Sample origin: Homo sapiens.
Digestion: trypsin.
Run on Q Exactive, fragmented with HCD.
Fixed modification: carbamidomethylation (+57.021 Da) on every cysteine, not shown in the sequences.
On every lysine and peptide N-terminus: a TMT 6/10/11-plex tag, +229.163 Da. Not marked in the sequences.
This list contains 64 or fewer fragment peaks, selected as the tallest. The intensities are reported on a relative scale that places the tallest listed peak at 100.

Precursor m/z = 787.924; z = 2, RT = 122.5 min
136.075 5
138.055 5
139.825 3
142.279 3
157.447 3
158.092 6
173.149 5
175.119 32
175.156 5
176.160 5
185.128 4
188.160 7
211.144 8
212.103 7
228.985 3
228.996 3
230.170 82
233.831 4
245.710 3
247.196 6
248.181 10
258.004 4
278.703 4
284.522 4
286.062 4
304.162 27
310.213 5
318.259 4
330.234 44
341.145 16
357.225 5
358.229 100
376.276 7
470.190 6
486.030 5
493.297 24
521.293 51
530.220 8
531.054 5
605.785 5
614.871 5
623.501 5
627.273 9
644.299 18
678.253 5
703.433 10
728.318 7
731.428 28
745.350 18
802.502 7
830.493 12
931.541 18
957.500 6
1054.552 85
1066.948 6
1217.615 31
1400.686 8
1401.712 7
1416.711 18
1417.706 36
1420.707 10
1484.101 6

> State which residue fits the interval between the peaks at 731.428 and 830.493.
The separation is 99.065, consistent with valine (V) at residue mass 99.068.

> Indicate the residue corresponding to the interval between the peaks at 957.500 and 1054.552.
The residue mass of proline (P) is 97.053, which matches the gap of 97.052.

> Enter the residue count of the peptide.
The peptide has 11 residues.

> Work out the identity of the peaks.
y(1)+ at 175.119 | y(2)+ at 304.162 | y(5)+ at 644.299 | y(6)+ at 745.350 | y(8)+ at 957.500 | y(9)+ at 1054.552 | y(10)+ at 1217.615 | b(1)+ at 358.229 | b(2)+ at 521.293 | b(4)+ at 731.428 | b(5)+ at 830.493 | b(6)+ at 931.541 | y(1)-NH3+ at 158.092 | y(4)-NH3+ at 530.220 | y(5)-NH3+ at 627.273 | y(6)-NH3+ at 728.318 | a(1)+ at 330.234 | a(2)+ at 493.297 | a(4)+ at 703.433 | a(5)+ at 802.502 | internal-PL at 211.144 | internal-PN at 212.103 | internal-PLV at 310.213 | internal-PNE at 341.145 | internal-PNEE at 470.190 | Y immonium at 136.075 | tag ion at 230.170

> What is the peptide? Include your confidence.
#1 QYPLVTPNEER, probability 0.99

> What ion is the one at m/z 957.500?
You are looking at y(8)+ at m/z 957.500, which corresponds to the last 8 residues (LVTPNEER), charge 1+.

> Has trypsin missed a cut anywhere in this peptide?
Missed cleavages: none.

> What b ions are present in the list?
b1, b2, b4, b5 and b6.